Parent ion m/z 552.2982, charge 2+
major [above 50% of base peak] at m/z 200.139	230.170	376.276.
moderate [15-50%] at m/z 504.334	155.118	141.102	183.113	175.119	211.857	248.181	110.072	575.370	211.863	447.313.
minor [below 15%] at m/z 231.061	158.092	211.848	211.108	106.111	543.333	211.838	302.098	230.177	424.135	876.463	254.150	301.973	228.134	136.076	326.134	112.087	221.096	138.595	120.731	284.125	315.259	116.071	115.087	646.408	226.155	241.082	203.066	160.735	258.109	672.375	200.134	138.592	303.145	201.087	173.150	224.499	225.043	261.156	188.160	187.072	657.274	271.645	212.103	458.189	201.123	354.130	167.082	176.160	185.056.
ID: NIDDAAGAK(tmt)
Confidence: 99%
Mods: a TMT 6/10/11-plex tag on K9; Molecular formula: C43[13C]4H79N12[15N]O17; Precursor mass error: -0.3 ppm; From protein: LD20590p (vers, Q9VTT2); Order taken from the database: N1-I2
Fragment annotation:
200.139: a2
211.108: b2-NH3
228.134: b2
230.170: whole tag
258.109: DAA internal
302.098: DDA internal
326.134: b3-NH3
376.276: y1
447.313: y2
458.189: b4
504.334: y3
575.370: y4
646.408: y5
876.463: y7

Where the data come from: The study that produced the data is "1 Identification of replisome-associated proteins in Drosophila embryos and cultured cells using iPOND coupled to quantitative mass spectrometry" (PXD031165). The sample derives from Drosophila melanogaster. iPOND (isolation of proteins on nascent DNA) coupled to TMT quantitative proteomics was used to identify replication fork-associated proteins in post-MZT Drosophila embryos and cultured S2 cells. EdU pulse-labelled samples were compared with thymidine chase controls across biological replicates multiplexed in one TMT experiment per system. The proteins had been digested by trypsin. Fragmentation = HCD.